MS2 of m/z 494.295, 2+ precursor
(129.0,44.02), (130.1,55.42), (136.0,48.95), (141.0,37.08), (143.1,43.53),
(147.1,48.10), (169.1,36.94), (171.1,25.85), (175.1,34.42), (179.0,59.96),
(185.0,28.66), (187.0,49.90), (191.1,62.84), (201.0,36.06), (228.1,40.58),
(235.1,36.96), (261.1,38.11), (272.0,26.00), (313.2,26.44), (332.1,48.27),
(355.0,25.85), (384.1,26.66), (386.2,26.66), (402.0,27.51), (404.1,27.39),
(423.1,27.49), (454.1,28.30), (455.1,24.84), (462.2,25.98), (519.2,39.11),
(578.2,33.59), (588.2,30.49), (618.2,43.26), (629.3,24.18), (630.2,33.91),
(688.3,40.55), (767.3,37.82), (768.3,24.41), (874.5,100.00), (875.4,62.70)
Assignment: LGGIQGTLTK
Estimated probability: 99%
Runners-up: none in contention
Modified residues: none
Explained intensity: 31%
Backbone bonds with an ion: 6 of 9
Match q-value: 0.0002
Organism: Trichodesmium erythraeum
Interpreted peaks: 874.5 y9 | 875.4 y9 M+1 | 147.1 y1 | 129.0 y1-H2O | 143.1 a2 | 228.1 b3 | 519.2 y5 | 313.2 a4 | 462.2 y4 | 171.1 b2 | 629.3 y6-H2O

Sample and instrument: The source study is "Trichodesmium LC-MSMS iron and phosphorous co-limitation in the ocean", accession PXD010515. Sampled organism(s): Trichodesmium erythraeum IMS101. Conditions of this sample: strain: IMS101. Enzyme: trypsin. The instrument in this experiment was Orbitrap Fusion. The fragment scans are low resolution (about ±0.5 m/z).